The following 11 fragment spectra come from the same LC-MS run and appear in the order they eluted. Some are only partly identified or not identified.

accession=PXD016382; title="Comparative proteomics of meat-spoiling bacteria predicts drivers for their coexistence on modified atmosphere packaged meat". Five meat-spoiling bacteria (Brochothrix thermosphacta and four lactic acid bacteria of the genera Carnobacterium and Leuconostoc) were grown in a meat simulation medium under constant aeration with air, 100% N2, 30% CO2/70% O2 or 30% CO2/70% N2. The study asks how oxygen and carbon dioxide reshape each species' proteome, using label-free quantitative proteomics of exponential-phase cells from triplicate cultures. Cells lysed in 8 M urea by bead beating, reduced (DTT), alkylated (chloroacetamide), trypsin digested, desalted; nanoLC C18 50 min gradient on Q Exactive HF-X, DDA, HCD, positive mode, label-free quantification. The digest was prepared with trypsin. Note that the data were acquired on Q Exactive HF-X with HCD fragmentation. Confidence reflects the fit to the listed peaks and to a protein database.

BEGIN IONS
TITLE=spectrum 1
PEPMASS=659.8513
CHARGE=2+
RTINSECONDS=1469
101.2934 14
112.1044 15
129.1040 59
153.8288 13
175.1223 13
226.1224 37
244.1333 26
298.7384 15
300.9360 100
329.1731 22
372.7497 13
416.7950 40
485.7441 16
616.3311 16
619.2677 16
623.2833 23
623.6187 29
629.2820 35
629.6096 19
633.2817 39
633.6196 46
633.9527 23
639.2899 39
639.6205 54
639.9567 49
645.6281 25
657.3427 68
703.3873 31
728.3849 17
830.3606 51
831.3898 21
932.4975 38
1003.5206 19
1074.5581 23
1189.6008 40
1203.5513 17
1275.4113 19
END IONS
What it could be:
  KDAATQSELAQR selected as M+1 | confident, 99%
Neutral mass: 1317.688 Da (M+1 peak)
Fragment ions:
175.1223	y1
226.1224	b2-H2O
244.1333	b2
703.3873	y6
831.3898	b8
932.4975	y8
1003.5206	y9
1074.5581	y10
1189.6008	y11

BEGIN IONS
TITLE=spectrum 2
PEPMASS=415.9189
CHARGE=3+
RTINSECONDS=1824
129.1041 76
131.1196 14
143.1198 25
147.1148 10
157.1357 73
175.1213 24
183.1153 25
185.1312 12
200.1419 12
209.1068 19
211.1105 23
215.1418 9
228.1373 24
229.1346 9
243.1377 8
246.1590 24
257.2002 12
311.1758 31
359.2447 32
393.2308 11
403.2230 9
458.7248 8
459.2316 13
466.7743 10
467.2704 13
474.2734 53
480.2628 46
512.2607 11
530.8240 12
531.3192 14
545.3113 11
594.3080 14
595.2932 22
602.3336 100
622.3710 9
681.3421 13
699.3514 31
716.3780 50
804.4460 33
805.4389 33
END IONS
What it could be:
  ALKKPLN[Deamidated]SFAR | fairly confident, 95%
Protein's organism: Leuconostoc gelidum
Neutral mass: 1244.735 Da
Fragment ions:
157.1357	a2
175.1213	y1
185.1312	b2
229.1346	y2-NH3
246.1590	y2
393.2308	y3
403.2230	y7++
467.2704	y8++
480.2628	y4
531.3192	y9++
595.2932	y5
805.4389	y7

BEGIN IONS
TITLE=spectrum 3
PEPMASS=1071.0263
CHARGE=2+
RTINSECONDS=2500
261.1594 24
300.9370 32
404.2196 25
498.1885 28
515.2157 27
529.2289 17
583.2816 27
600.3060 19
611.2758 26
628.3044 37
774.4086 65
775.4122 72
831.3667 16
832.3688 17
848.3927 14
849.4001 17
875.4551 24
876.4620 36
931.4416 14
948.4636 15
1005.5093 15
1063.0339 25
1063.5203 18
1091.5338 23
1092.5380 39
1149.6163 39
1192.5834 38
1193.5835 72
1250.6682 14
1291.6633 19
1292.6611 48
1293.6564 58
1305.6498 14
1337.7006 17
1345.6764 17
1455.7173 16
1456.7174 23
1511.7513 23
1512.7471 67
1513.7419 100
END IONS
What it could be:
  VGDENIGYVTSETPSSVQEK selected as M+2 | fairly confident, 90%
Neutral mass: 2140.038 Da (M+2 peak)
Fragment ions:
404.2196	y3
498.1885	b5-NH3
515.2157	b5
600.3060	a6
611.2758	b6-NH3
628.3044	b6
774.4086	y7
775.4122	y7 isotope
831.3667	b8-NH3
832.3688	b8-NH3 isotope
848.3927	b8
849.4001	b8 isotope
875.4551	y8
876.4620	y8 isotope
1091.5338	y10
1092.5380	y10 isotope
1192.5834	y11
1193.5835	y11 isotope
1291.6633	y12
1292.6611	y12 isotope
1293.6564	y12 2nd isotope
1511.7513	y14
1512.7471	y14 isotope
1513.7419	y14 2nd isotope

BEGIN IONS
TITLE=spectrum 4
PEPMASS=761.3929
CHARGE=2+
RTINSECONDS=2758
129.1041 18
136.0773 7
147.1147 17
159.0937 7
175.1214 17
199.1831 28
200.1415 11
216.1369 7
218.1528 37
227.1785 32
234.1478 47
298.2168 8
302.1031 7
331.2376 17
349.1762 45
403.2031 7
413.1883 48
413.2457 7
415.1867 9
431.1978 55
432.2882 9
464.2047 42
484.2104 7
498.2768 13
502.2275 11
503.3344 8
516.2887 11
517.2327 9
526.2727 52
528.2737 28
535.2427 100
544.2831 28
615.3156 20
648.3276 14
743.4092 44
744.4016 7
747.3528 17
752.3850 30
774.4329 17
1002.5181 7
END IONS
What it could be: unknown
Neutral mass: 1520.771 Da

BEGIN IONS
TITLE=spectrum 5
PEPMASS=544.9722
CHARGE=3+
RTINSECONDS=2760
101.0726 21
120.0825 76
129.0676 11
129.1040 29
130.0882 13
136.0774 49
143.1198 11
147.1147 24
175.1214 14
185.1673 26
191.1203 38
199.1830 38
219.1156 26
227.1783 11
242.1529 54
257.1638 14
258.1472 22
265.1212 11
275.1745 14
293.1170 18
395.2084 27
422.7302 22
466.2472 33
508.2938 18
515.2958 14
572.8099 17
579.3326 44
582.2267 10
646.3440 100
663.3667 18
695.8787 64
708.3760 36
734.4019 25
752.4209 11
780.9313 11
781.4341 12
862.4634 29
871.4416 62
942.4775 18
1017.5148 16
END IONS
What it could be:
  AGLVFDRPDLSSVQK selected as M+1 | confident, 99%
Neutral mass: 1631.895 Da (M+1 peak)
Fragment ions:
101.0726	a2
120.0825	immonium F
129.0676	b2
129.1040	y1-H2O
130.0882	y1-NH3
147.1147	y1
242.1529	b3
257.1638	y2-H2O
258.1472	y2-NH3
275.1745	y2
515.2958	y9++
572.8099	y10++
646.3440	y11++
695.8787	y12++
752.4209	y13++
780.9313	y14++
781.4341	y14++ isotope

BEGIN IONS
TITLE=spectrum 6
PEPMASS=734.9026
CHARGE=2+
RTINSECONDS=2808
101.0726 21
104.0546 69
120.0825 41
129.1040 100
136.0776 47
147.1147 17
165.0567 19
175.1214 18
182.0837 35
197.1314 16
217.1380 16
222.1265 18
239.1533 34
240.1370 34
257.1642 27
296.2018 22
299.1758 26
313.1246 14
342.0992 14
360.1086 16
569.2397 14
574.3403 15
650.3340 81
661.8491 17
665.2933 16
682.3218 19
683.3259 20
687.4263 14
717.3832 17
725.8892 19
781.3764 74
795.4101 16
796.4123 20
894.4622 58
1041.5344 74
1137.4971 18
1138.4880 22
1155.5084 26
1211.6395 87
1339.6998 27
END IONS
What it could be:
  KQGLFIMPYQSR selected as M+1 | confident, 99%
Protein's organism: Leuconostoc gelidum
Neutral mass: 1467.791 Da (M+1 peak)
Fragment ions:
101.0726	immonium Q
104.0546	immonium M
120.0825	immonium F
136.0776	immonium Y
175.1214	y1
239.1533	b2-H2O
240.1370	b2-NH3
257.1642	b2
299.1758	QGL internal
574.3403	b5
650.3340	y5
687.4263	b6
725.8892	prec-NH3++
781.3764	y6
894.4622	y7
1041.5344	y8
1211.6395	y10
1339.6998	y11

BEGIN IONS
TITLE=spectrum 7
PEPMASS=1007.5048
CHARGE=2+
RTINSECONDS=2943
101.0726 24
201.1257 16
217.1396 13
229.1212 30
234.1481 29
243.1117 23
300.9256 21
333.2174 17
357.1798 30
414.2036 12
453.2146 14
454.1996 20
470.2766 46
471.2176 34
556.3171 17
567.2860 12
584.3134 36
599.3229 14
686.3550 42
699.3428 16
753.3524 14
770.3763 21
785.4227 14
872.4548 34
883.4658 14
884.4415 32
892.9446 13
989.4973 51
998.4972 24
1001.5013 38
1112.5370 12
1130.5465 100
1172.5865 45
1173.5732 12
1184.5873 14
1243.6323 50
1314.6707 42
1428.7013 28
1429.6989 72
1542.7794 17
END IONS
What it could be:
  VEQNLDAIEESVSEHVSK selected as M+1 | confident, 99%
Protein's organism: Leuconostoc gasicomitatum
Neutral mass: 2012.995 Da (M+1 peak)
Fragment ions:
101.0726	immonium Q
201.1257	a2
229.1212	b2
234.1481	y2
243.1117	QN internal
333.2174	y3
357.1798	b3
414.2036	NLDA internal
453.2146	b4-H2O
454.1996	b4-NH3
470.2766	y4
556.3171	a5
567.2860	b5-NH3
584.3134	b5
599.3229	y5
686.3550	y6
699.3428	b6
753.3524	b7-NH3
770.3763	b7
785.4227	y7
872.4548	y8
883.4658	b8
884.4415	y16-NH3++
892.9446	y16++
998.4972	prec-NH3++
1001.5013	y9
1112.5370	y10-H2O
1130.5465	y10
1243.6323	y11
1314.6707	y12
1429.6989	y13
1542.7794	y14

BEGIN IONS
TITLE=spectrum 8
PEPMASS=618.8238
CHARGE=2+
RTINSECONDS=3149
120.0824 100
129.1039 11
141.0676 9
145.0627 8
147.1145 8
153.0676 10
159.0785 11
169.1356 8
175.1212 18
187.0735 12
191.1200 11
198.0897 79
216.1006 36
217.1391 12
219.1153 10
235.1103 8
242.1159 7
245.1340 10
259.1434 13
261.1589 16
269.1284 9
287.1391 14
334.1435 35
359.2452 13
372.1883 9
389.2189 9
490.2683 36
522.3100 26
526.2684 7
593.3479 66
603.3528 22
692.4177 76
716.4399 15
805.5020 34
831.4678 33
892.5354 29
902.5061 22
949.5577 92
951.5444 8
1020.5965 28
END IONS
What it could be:
  ADFADLLTQNK selected as M+1 | confident, 99%
Protein's organism: Leuconostoc gasicomitatum
Neutral mass: 1235.633 Da (M+1 peak)
Fragment ions:
120.0824	immonium F
129.1039	y1-H2O
147.1145	y1
159.0785	a2
187.0735	b2
261.1589	y2
334.1435	b3
372.1883	y3-NH3
389.2189	y3
490.2683	y4
603.3528	y5
716.4399	y6
831.4678	y7
902.5061	y8

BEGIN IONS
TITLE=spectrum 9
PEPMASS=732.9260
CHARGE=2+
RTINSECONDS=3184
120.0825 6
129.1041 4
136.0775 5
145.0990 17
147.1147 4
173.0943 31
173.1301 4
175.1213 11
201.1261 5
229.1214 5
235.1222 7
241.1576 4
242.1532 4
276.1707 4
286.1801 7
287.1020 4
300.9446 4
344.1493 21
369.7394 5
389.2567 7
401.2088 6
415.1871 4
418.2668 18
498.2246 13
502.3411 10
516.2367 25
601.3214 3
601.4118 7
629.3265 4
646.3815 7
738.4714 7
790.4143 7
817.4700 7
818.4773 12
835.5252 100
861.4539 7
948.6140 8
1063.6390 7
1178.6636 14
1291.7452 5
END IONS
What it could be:
  TALDDIPHVILTR selected as M+1 | confident, 99%
Neutral mass: 1463.837 Da (M+1 peak)
Fragment ions:
145.0990	a2
173.0943	b2
175.1213	y1
201.1261	LD-CO internal
229.1214	LD internal
235.1222	PH internal
276.1707	y2
286.1801	b3
344.1493	LDD internal
369.7394	y6++
389.2567	y3
401.2088	b4
415.1871	ALDD internal
418.2668	y7++
498.2246	b5-H2O
502.3411	y4
516.2367	b5
601.4118	y5
629.3265	b6
646.3815	y11++
738.4714	y6
835.5252	y7
948.6140	y8
1063.6390	y9
1178.6636	y10
1291.7452	y11

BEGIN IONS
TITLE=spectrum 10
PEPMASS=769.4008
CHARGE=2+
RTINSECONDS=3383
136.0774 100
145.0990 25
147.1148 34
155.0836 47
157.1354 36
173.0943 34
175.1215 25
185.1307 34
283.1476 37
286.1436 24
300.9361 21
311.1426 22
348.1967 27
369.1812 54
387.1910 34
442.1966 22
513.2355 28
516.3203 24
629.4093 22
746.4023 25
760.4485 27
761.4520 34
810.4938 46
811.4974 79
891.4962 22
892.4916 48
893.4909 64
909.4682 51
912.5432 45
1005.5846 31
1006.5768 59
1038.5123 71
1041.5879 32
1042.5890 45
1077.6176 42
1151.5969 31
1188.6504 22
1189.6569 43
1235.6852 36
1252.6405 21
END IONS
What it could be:
  N[Deamidated]GLTIEYTNGLWR | fairly confident, 95%
Neutral mass: 1536.787 Da
Fragment ions:
136.0774	immonium Y
175.1215	y1
286.1436	b3
369.1812	b4-H2O
387.1910	b4
746.4023	y6
909.4682	y7
1038.5123	y8
1151.5969	y9
1252.6405	y10

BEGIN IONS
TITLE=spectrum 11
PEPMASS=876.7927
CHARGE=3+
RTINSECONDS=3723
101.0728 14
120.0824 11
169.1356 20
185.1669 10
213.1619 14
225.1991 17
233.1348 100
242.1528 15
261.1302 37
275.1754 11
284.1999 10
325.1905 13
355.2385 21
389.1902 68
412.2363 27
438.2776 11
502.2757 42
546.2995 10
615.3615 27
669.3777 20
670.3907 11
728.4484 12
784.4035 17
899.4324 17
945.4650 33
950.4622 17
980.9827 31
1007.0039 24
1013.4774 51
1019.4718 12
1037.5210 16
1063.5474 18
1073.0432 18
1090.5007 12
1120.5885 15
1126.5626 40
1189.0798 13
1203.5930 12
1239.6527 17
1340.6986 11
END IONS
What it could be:
  M[Oxidation]IQLILSDLDETLLNDDGSIHQK selected as M+1 | confident, 99%
Neutral mass: 2627.356 Da (M+1 peak)
Fragment ions:
101.0728	immonium Q
233.1348	a2
242.1528	IQ internal
261.1302	b2
275.1754	y2
325.1905	b3-CH4SO
355.2385	IQL internal
389.1902	b3
412.2363	y3
438.2776	b4-CH4SO
502.2757	b4
615.3615	b5
669.3777	y6
728.4484	b6
784.4035	y7
899.4324	y8
950.4622	y17++
1007.0039	y18++
1013.4774	y9
1063.5474	y19++
1126.5626	y10
1239.6527	y11
1340.6986	y12